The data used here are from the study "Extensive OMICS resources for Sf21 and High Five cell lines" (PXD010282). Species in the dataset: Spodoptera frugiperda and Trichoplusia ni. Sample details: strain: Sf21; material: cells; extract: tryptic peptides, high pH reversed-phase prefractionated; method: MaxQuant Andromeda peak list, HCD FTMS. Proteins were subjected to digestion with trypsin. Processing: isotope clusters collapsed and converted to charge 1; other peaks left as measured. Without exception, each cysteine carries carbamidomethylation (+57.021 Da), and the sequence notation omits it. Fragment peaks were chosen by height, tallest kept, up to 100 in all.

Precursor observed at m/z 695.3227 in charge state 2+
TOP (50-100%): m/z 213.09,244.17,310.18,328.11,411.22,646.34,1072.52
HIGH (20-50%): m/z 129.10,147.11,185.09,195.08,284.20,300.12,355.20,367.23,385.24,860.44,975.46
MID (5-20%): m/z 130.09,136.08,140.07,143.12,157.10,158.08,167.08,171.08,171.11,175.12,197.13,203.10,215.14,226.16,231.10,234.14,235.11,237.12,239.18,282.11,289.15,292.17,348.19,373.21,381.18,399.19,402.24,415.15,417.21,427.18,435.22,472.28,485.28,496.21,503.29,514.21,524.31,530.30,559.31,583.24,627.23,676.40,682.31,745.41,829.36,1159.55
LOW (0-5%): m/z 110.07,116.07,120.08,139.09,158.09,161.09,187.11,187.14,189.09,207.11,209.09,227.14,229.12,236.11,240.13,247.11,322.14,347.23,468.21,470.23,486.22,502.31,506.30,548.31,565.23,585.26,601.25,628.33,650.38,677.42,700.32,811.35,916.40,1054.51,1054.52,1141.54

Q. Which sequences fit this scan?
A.
1) ETSPDDVSSVEPK	0.99

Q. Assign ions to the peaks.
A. 129.10 = y(1)-H2O | 130.09 = y(1)-NH3 | 147.11 = y(1) | 157.10 = internal-SP-CO | 161.09 = internal-TS-CO | 167.08 = internal-SP-H2O | 171.08 = internal-TS-H2O | 185.09 = internal-SP | 187.11 = internal-VS | 189.09 = internal-TS | 203.10 = a(2) | 213.09 = b(2)-H2O | 226.16 = y(2)-H2O | 227.14 = y(2)-NH3 | 229.12 = internal-VE | 231.10 = b(2) | 244.17 = y(2) | 300.12 = b(3)-H2O | 328.11 = internal-PDD | 355.20 = y(3)-H2O | 373.21 = y(3) | 415.15 = internal-SPDD | 427.18 = internal-PDDV | 472.28 = y(4) | 514.21 = internal-PDDVS | 559.31 = y(5) | 601.25 = internal-PDDVSS | 627.23 = b(6)-H2O | 628.33 = y(6)-H2O | 646.34 = y(6) | 745.41 = y(7) | 860.44 = y(8) | 975.46 = y(9) | 1054.51 = y(10)-H2O | 1072.52 = y(10) | 1141.54 = y(11)-H2O | 1159.55 = y(11)